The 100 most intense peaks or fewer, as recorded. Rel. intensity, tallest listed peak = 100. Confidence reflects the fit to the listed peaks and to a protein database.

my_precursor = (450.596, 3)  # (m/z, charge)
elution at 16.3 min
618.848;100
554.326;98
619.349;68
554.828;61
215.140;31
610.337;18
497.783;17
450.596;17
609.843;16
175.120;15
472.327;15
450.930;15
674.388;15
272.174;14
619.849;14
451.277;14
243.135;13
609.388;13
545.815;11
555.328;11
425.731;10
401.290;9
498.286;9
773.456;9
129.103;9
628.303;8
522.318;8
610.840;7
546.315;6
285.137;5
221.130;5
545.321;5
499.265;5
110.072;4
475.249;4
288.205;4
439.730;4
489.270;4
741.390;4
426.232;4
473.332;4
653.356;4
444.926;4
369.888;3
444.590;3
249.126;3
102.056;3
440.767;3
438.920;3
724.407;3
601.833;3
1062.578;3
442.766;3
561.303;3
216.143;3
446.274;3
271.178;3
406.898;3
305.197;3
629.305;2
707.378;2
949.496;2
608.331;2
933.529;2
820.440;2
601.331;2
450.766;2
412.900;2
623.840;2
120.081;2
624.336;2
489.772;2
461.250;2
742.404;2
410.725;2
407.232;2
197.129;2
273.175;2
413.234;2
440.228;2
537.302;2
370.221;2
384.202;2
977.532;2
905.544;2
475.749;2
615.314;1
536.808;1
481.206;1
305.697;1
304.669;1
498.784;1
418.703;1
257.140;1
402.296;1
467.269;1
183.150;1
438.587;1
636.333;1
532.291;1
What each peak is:
- 175.120: y(1) +R
- 288.205: y(2) +I
- 401.290: y(3) +L
- 472.327: y(4) +A
- 609.388: y(5) +H
- 305.197: y(5)++
- 440.767: y(7)++ +RD
- 497.783: y(8)++ +N
- 554.326: y(9)++ +L
- 369.888: y(9)+++
- 618.848: y(10)++ +E
- 412.900: y(10)+++
- 243.135: b(2) +LE
- 741.390: b(6)
- 439.730: b(7)++ +H
- 949.496: b(8) +A
- 475.249: b(8)++
- 1062.578: b(9) +L
- 271.178: y(2)-NH3
- 977.532: y(8)-NH3
- 489.270: y(8)-NH3++
- 545.321: y(9)-H2O++
- 545.815: y(9)-NH3++
- 609.843: y(10)-H2O++
- 610.337: y(10)-NH3++
- 215.140: a(2)
- 444.590: p-H2O+++
- 450.596: p+++
- 499.265: int. LNRD
- 102.056: imm. E
- 110.072: imm. H
- 216.143: a(2) 13C
- 305.697: y(5)++ 13C
- 370.221: y(9)+++ 13C
- 402.296: y(3) 13C
- 413.234: y(10)+++ 13C
- 440.228: b(7)++ 13C
- 444.926: p-H2O+++ 13C
- 450.930: p+++ 13C
- 473.332: y(4) 13C
- 475.749: b(8)++ 13C
- 489.772: y(8)-NH3++ 13C
- 498.286: y(8)++ 13C
- 498.784: y(8)++ 13C2
- 546.315: y(9)-NH3++ 13C
- 554.828: y(9)++ 13C
- 555.328: y(9)++ 13C2
- 610.840: y(10)-NH3++ 13C
- 619.349: y(10)++ 13C
- 619.849: y(10)++ 13C2
Proposed sequence: LELNRDHALIR
Posterior probability: 0.99
Could also be: none found
Modified residues: none
Elemental formula: C58H100N20O17
Calculated monoisotopic mass: 1348.7575 Da
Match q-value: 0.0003
Protein: Chaperone protein HtpG (htpG, A0A4P6HHB8)
Location: 573-583
Precursor neutral mass: 1348.766 Da

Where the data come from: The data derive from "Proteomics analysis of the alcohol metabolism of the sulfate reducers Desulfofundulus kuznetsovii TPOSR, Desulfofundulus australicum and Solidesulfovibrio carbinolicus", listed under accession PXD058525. Recorded for this sample: material: cells; genotype: wild type; treatment: electron donor: ethanol; dose: 20 mM; medium: sulfate basal medium with cobalt and vitamin B12; time: mid-exponential phase. Protease for the digest: trypsin. Instrument: Orbitrap Exploris 480 (fragmentation by HCD).